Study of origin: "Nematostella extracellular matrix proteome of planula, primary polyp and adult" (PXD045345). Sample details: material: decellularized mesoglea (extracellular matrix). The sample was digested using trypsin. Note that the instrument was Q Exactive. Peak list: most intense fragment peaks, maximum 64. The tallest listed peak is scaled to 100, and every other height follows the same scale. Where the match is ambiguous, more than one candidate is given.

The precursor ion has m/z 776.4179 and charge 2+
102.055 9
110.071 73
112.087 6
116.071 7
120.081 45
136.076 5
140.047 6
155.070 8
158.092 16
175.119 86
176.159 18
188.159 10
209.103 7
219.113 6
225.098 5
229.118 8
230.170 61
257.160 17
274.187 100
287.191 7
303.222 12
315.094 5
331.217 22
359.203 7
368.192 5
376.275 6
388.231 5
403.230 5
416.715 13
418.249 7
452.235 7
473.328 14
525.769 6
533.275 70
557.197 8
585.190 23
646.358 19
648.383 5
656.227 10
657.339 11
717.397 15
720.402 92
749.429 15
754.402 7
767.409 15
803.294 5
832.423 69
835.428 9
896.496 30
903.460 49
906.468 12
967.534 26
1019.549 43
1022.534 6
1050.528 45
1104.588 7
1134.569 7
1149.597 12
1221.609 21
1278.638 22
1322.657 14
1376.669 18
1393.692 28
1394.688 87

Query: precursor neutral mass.
That works out to 1550.821 Da: (m/z − 1.00728) × 2.

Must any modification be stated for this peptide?
Yes, this peptide carries a TMT 6/10/11-plex tag on the N-terminus.

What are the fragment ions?
y1 +R = 175.119, y2 +V = 274.187, y3 +E = 403.230, y6 +AFV = 720.402, y7 +D = 835.428, y8 +A = 906.468, y9 +L = 1019.549, y10 +D = 1134.569, y11 +S = 1221.609, b1 +(+229.16)-T = 331.217, b2 +S = 418.249, b3 +D = 533.275, b4 +L = 646.358, b5 +A = 717.397, b6 +D = 832.423, b7 +A = 903.460, b8 +F = 1050.528, b9 +V = 1149.597, b10 +E = 1278.638, y1-NH3 = 158.092, y2-NH3 = 257.160, a1 = 303.222, a8 = 1022.534, precursor-H2O(2+) = 767.409, int AF = 219.113, int DL = 229.118, immonium E = 102.055, immonium R-NH3 = 112.087, immonium F = 120.081, whole tag = 230.170

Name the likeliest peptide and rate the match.
(+229.16)-TSDLADAFVEVR
Match probability: 0.99